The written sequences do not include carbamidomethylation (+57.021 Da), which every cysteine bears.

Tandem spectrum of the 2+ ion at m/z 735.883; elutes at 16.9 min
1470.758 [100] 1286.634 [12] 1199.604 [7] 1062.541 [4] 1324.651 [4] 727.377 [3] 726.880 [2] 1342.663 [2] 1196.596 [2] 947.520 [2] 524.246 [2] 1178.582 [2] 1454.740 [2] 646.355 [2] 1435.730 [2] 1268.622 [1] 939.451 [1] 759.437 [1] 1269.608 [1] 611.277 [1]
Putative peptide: ALSHDSTLNKEQK
Probability: 0.99
Modifications: none | Calculated mass: 1469.7474 Da | Explained intensity: 96% | Cleavages seen: 10 of 12 | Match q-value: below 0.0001 | Precursor neutral mass: 1469.751 Da | Residues whose order the peaks leave open: A1-L2, K10-E11
Peak assignments: 1470.758 (prec+), 1286.634 (y11+), 1199.604 (y10+), 1062.541 (y9+), 1324.651 (b12+), 727.377 (prec-NH3++), 726.880 (prec-H2O++), 1196.596 (b11+), 947.520 (y8+), 524.246 (b5+), 1178.582 (b11-H2O+), 646.355 (y5+), 1268.622 (y11-H2O+), 939.451 (b9+), 759.437 (y6+), 1269.608 (y11-NH3+), 611.277 (b6+)

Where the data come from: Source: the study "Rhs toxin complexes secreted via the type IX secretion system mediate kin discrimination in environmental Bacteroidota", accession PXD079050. Taxonomy: Chryseobacterium nematophagum. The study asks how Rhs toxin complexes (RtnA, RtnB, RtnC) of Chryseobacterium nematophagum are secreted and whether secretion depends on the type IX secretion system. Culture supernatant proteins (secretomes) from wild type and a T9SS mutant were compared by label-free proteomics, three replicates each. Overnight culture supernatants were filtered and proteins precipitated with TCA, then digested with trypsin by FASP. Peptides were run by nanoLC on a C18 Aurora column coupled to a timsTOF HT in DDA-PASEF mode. The sample: material: culture supernatant (secreted proteins); genotype: wild type; time: overnight culture; extract: TCA precipitation. Digestion was done with trypsin. The spectra were recorded on timsTOF HT.